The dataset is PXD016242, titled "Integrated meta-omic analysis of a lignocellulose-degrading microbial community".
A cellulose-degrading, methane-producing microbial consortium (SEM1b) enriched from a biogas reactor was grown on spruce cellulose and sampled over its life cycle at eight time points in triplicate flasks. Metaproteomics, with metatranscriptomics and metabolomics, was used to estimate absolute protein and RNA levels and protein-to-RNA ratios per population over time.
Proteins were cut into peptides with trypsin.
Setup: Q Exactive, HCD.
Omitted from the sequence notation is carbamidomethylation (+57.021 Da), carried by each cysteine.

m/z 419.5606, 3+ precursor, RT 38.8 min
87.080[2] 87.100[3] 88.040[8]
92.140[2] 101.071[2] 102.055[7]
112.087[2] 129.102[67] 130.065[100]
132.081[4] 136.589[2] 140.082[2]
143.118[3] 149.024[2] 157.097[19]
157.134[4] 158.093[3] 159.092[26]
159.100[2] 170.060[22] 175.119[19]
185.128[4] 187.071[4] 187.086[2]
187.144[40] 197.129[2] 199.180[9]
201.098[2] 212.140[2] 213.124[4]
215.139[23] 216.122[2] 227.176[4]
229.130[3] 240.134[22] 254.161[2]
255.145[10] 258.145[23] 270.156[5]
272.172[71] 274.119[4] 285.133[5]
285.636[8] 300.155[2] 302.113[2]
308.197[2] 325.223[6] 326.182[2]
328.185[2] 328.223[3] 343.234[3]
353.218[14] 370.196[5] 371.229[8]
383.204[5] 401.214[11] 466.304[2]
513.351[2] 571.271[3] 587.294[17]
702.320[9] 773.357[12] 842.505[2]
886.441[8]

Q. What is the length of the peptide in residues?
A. 11 residues in total.

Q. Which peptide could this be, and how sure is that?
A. GVTLIADWEPR
P(correct): 0.99

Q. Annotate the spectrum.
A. 175.12 is y1 | 272.17 is y2 | 136.59 is y2++ | 401.21 is y3 | 587.29 is y4 | 702.32 is y5 | 773.36 is y6 | 886.44 is y7 | 157.10 is b2 | 258.15 is b3 | 371.23 is b4 | 158.09 is y1-NH3 | 254.16 is y2-H2O | 255.15 is y2-NH3 | 383.20 is y3-H2O | 285.64 is y4-NH3++ | 240.13 is b3-H2O | 353.22 is b4-H2O | 466.30 is b5-H2O | 129.10 is a2 | 343.23 is a4 | 157.13 is int(IA-CO) | 185.13 is int(IA) | 187.07 is int(AD) | 187.14 is int(TL-CO) | 197.13 is int(TL-H2O) | 199.18 is int(LI-CO) | 215.14 is int(TL) | 227.18 is int(LI) | 274.12 is int(DW-CO) | 300.16 is int(IAD) | 302.11 is int(DW) | 328.22 is int(TLI) | 88.04 is D immonium | 102.06 is E immonium | 112.09 is R-NH3 immonium | 159.09 is W immonium

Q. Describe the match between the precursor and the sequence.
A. The error is +3.1 ppm relative to the theoretical m/z of 419.5593.